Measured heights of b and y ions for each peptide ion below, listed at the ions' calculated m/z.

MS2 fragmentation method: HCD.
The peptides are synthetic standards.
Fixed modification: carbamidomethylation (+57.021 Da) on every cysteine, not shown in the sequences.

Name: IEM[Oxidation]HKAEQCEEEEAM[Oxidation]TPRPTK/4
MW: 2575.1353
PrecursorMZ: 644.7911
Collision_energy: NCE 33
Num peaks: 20
147.1128 16 y1
243.1339 30 b2
299.6872 14 y5^2
345.2133 16 y3
459.2473 13 y8^2
598.3671 100 y5
636.7710 9 b10^2
652.8112 12 y11^2
699.4148 49 y6
701.2923 13 b11^2
717.3325 12 y12^2
729.6650 18 y18^3
765.8136 12 b12^2
778.6768 13 y19^3
830.3349 12 b13^2
846.4502 20 y7
865.8535 15 b14^2
917.4873 19 y8
961.4169 11 y16^2
1046.5299 19 y9

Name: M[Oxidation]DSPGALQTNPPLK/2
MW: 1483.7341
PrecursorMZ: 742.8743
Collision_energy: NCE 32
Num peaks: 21
147.1128 5 y1
260.1969 2 y2
263.0696 100 b2
350.1017 37 b3
357.2496 11 y3
454.3024 97 y4
504.1759 2 b5
568.3271 62 y11^2
575.2130 3 b6
611.8431 8 y12^2
669.3930 25 y6
688.2971 3 b7
797.4516 23 y7
816.3557 2 b8
910.5356 30 y8
981.5728 12 y9
1031.4463 1 b10
1038.5942 21 y10
1135.6470 78 y11
1222.6790 10 y12
1337.7059 3 y13

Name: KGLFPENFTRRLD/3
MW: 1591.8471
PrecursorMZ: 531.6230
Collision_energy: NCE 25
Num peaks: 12
134.0448 1 y1
186.1237 3 b2
247.1288 1 y2
299.2078 3 b3
446.2762 4 b4
461.2487 11 y7^2
574.2964 27 y9^2
647.8306 17 y10^2
672.3715 3 b6
704.3726 16 y11^2
732.8834 100 y12^2
786.4145 1 b7

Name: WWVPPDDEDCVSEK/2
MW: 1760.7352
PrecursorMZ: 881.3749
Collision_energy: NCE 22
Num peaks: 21
147.1128 1 y1
363.1874 1 y3
373.1659 54 b2
472.2343 44 b3
569.2871 1 b4
597.2350 1 y10^2
622.2865 1 y5
645.7614 85 y11^2
695.2956 16 y12^2
737.3134 1 y6
781.3668 1 b6
788.3352 1 y13^2
866.3560 1 y7
896.3937 1 b7
981.3830 1 y8
1096.4099 1 y9
1193.4626 6 y10
1290.5154 100 y11
1389.5839 13 y12
1399.5624 1 b11
1615.6370 1 b13

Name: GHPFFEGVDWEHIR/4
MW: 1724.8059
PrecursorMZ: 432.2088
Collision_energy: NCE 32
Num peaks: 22
175.1190 53 y1
195.0876 87 b2
213.1346 6 y3^2
288.2030 34 y2
292.1404 21 b3
318.8312 3 y7^3
358.1635 5 b6^2
370.6956 32 y5^2
425.2619 89 y3
428.2090 83 y6^2
439.2088 69 b4
477.7432 15 y7^2
506.2540 34 y8^2
554.3045 100 y4
570.7753 3 y9^2
586.2772 42 b5
715.3198 2 b6
740.3839 58 y5
772.3413 6 b7
855.4108 85 y6
954.4792 2 y7
1011.5007 3 y8

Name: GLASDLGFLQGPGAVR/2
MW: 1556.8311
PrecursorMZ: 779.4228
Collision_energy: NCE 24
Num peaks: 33
171.1128 15 b2
175.1190 11 y1
242.1499 14 b3
274.1874 13 y2
329.1819 7 b4
345.2245 4 y3
402.2459 1 y4
444.2089 20 b5
472.7693 1 y9^2
499.2987 28 y5
501.2800 1 y10^2
556.3202 100 y6
557.2930 24 b6
557.8220 6 y11^2
614.3144 11 b7
658.8515 10 y13^2
684.3787 61 y7
694.3701 11 y14^2
750.9121 1 y15^2
761.3828 23 b8
797.4628 57 y8
874.4669 15 b9
944.5312 31 y9
1001.5527 100 y10
1059.5470 7 b11
1114.6367 21 y11
1156.5997 1 b12
1213.6212 2 b13
1229.6637 13 y12
1284.6583 3 b14
1316.6957 12 y13
1383.7267 3 b15
1387.7328 4 y14

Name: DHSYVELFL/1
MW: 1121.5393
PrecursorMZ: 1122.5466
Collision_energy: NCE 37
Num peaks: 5
253.0931 100 b2
340.1252 54 b3
503.1885 18 b4
602.2569 14 b5
731.2995 14 b6

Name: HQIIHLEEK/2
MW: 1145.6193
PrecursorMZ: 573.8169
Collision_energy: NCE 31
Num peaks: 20
147.1128 32 y1
266.1248 85 b2
276.1554 46 y2
315.1795 25 b5^2
371.7216 10 b6^2
379.2088 33 b3
405.1980 16 y3
436.2429 43 b7^2
492.2929 31 b4
500.7642 50 b8^2
505.2875 12 y8^2
518.2820 27 y4
629.3518 36 b5
655.3409 40 y5
742.4359 20 b6
768.4250 37 y6
871.4785 33 b7
881.5091 100 y7
1000.5211 17 b8
1009.5677 53 y8

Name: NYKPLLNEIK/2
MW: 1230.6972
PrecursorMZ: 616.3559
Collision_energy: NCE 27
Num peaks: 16
147.1128 3 y1
260.1969 3 y2
278.1135 4 b2
406.2085 2 b3
477.8028 3 y8^2
486.7611 1 b8^2
503.2824 1 y4
559.3344 1 y9^2
616.3453 100 b5
616.3665 100 y5
729.4294 1 b6
729.4505 1 y6
826.5033 30 y7
954.5983 2 y8
972.5149 3 b8
1085.5990 1 b9